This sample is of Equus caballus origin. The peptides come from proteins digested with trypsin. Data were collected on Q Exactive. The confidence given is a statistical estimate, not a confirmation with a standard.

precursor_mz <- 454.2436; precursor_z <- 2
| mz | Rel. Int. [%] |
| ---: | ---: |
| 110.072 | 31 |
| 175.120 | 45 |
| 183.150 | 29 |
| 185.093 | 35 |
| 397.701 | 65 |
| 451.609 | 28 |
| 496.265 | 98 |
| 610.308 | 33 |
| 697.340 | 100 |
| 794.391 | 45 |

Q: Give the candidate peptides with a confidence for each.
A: {"IPSNPSHR": "almost certain, 99%"}

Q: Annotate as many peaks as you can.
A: imm H = 110.072, y1 = 175.120, a2 = 183.150, internal-PS = 185.093, y7++ = 397.701, y4 = 496.265, y5 = 610.308, y6 = 697.340, y7 = 794.391